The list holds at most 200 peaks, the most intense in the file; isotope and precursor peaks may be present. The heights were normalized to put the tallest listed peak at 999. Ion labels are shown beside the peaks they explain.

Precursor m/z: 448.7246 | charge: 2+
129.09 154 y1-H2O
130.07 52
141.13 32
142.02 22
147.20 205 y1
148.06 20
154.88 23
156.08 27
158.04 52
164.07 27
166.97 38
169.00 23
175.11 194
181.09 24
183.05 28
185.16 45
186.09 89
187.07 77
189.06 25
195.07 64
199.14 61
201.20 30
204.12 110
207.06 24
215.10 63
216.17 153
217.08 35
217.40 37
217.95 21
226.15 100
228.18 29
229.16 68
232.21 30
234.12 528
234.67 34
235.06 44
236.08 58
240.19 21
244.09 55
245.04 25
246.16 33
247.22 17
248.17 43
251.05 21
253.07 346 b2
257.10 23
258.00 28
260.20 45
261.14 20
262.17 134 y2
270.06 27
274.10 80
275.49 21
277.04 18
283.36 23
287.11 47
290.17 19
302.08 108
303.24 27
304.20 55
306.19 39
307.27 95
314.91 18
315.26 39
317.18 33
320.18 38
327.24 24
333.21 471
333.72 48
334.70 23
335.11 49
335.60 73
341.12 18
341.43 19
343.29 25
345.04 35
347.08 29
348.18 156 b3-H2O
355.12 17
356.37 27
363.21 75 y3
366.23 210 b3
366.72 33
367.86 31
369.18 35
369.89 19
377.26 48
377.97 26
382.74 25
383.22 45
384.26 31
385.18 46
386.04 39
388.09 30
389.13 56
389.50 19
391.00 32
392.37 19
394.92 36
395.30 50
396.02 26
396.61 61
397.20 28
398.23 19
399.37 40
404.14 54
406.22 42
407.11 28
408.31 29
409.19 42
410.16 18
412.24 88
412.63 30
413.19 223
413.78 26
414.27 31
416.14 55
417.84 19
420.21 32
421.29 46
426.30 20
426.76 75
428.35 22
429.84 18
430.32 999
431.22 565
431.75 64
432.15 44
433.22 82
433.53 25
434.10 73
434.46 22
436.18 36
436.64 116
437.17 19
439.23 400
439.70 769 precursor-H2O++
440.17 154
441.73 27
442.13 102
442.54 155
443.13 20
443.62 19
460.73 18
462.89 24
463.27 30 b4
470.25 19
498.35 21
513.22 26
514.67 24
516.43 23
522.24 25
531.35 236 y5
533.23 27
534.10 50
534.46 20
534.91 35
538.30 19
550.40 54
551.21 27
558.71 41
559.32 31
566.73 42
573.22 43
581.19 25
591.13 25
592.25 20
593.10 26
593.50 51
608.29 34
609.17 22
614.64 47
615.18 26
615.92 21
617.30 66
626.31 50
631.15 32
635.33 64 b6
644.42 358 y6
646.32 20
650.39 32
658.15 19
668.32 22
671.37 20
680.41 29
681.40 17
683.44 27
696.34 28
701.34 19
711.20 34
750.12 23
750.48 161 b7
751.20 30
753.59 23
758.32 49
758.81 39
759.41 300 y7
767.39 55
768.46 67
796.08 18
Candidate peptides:
1. HDLPATDK (prob. 99%)
Modified residues: none
Molecular formula: C38H61N11O14
Mass error: -5.9 ppm
Explained intensity: 24%
Bonds covered: 7 of 7
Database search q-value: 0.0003
Protein: Uncharacterized protein (AB1Y20_023613, A0AB34JHC6)
Order taken from the database: none

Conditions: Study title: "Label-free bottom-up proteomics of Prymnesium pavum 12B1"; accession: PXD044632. The sample under study is from Prymnesium parvum. The peptides result from digestion with trypsin. Peptides were fragmented with CID and the spectra were recorded on Orbitrap Fusion. The fragment scans are low resolution (about ±0.5 m/z).